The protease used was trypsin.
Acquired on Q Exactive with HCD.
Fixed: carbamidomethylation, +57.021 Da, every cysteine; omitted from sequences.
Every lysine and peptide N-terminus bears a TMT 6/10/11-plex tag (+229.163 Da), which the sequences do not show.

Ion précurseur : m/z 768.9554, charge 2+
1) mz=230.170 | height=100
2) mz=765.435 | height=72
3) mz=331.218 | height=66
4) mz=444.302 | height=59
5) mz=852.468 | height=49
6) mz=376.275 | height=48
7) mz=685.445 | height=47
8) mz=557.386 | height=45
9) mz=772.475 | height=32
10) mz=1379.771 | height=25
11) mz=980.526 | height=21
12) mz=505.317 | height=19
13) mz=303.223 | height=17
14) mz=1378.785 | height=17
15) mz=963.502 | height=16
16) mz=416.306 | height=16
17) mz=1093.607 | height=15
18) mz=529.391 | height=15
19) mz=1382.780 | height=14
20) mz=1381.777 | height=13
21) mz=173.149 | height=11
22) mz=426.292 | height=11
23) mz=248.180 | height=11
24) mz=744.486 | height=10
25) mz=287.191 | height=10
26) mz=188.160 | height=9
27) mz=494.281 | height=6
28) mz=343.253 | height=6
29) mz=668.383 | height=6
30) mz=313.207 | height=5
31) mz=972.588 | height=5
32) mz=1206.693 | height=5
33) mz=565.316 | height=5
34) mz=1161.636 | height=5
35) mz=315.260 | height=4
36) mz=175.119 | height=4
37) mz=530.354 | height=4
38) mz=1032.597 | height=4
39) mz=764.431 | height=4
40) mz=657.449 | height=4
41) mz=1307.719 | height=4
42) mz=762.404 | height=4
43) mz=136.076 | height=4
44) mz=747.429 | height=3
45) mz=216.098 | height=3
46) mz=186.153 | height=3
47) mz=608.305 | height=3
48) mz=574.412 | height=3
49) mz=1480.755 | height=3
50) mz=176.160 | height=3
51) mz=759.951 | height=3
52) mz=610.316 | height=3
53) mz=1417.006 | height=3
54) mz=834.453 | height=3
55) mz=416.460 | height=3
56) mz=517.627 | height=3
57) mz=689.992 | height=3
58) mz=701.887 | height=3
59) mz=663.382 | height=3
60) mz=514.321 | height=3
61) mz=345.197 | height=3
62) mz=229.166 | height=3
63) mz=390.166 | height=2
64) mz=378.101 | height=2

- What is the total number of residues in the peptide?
  Residue count: 9.

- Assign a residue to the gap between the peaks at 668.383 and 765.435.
  Gap 97.052: proline (P), residue mass 97.053.

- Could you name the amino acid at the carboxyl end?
  Lysine, K.

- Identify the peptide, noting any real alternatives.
  TIIQSPYEK - almost certain

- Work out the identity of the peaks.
  tag ion (230.170); y4 (765.435); b1 (331.218); b2 (444.302); y5 (852.468); y1 (376.275); b4 (685.445); b3 (557.386); b5 (772.475); y6 (980.526); y2 (505.317); a1 (303.223); y6-NH3 (963.502); a2 (416.306); y7 (1093.607); a3 (529.391); b2-H2O (426.292); a5 (744.486); y3 (668.383); y8 (1206.693); b8 (1161.636); b7 (1032.597); a4 (657.449); imm Y (136.076); y4-H2O (747.429); internal QS (216.098); prec-H2O^2 (759.951); y5-H2O (834.453); internal PYE (390.166)

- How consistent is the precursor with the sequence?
  The theoretical m/z is 768.9555, which gives an error of -0.2 ppm.

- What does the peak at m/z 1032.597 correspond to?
  The peak at m/z 1032.597 is assigned to b7, which represents the first 7 residues (TIIQSPY), charge 1+.

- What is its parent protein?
  Beta-1-syntrophin (SNTB1, Q13884), residues 477 to 485.

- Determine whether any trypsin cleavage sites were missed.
  No missed sites.